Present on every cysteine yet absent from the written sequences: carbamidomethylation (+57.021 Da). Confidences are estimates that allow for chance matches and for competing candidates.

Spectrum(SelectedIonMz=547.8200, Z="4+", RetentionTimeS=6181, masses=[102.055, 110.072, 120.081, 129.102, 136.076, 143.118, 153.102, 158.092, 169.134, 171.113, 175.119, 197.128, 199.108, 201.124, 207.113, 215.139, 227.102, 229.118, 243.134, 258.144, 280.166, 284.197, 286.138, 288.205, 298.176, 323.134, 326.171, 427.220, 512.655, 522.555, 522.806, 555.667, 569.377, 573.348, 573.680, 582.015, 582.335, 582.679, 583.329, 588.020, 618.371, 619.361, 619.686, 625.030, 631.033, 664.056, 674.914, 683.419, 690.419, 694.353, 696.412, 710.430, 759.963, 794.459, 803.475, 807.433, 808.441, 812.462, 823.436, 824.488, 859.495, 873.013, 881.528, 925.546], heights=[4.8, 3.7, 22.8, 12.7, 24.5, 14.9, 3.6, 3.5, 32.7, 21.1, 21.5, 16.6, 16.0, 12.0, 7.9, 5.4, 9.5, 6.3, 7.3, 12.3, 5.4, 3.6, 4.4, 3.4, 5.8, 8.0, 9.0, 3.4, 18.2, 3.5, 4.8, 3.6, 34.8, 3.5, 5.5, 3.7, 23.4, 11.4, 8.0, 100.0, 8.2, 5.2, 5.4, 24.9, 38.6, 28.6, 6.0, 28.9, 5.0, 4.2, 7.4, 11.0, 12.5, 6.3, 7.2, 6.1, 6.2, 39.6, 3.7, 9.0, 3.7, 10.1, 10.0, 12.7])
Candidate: TPVEPEVAIHRIRITLTSR [very high, 99%]
Modifications: none
Mass error: +1.0 ppm
Intensity explained: 59%
Organism: Homo sapiens
Precursor neutral mass: 2187.251 Da
Peak identities:
immonium E 102.055
immonium H 110.072
y1-NH3+ 158.092
internal-PV-CO 169.134
a2+ 171.113
y1+ 175.119
internal-PV 197.128
b2+ 199.108
internal-VE-CO 201.124
internal-IT 215.139
internal-EP 227.102
internal-VE 229.118
b3-H2O+ 280.166
internal-VAI 284.197
b3+ 298.176
internal-PVE 326.171
b4+ 427.220
y13+++ 512.655
y18++++ 522.555
y18++++ isotope 522.806
y14+++ 555.667
y15+++ 588.020
y10-NH3++ 618.371
y16+++ 631.033
y17+++ 664.056
y11-NH3++ 674.914
y11++ 683.419
y6+ 690.419
y18+++ 696.412
y12-NH3++ 710.430
y13-NH3++ 759.963
y14-NH3++ 824.488
y15-NH3++ 873.013
y15++ 881.528

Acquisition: Biological source: Homo sapiens. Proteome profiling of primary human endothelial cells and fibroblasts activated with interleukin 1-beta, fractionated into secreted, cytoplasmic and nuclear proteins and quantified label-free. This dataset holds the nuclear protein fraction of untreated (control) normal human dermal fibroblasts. Sample conditions: material: primary fibroblasts; treatment: untreated control; extract: nuclear protein fraction; method: LC-MS/MS Q Exactive, data-dependent, label-free. Enzyme used for proteolysis: trypsin. Precursor fragmentation: HCD.